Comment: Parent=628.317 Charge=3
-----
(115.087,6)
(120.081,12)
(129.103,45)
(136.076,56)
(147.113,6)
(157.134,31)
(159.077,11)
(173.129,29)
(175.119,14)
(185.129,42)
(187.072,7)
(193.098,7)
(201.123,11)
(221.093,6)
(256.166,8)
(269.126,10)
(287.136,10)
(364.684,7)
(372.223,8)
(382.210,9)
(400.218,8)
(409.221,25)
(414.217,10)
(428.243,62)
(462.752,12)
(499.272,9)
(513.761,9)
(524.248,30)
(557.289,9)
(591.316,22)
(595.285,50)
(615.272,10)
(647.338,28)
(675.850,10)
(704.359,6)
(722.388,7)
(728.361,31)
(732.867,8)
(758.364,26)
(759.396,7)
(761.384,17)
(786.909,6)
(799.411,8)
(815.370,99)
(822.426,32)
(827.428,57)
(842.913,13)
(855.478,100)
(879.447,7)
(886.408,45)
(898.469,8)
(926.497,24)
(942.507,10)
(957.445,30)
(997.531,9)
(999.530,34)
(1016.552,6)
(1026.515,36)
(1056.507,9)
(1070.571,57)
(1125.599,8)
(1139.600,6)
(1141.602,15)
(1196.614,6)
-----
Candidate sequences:
1. DAGENKIVVAAGYADAYR 99%
Mods: none
Elemental formula: C82H127N23O28
Intensity explained: 40%
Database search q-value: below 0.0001
Taxon: Methanococcus maripaludis
Fragment assignments: 136.076 [immonium Y], 159.077 [a2], 175.119 [y1], 187.072 [b2], 364.684 [b7(2+)], 409.221 [y3], 414.217 [b8(2+)], 499.272 [b10(2+)], 524.248 [y4], 595.285 [y5], 615.272 [b6], 728.361 [b7], 815.370 [y7], 827.428 [b8], 886.408 [y8], 926.497 [b9], 957.445 [y9], 997.531 [b10], 1056.507 [y10], 1125.599 [b12]

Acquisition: The study's record names Nitratidesulfovibrio vulgaris str. Hildenborough and Methanococcus maripaludis S2. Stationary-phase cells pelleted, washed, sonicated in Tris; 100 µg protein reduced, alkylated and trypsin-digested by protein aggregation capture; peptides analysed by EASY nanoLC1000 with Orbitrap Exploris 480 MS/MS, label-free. Conditions of this sample: treatment: monoculture; material: whole cells; medium: CCMA medium, anaerobic, 37 °C; time: stationary phase. The peptides come from proteins digested with trypsin. Fragmentation: HCD; instrument: Orbitrap Exploris 480.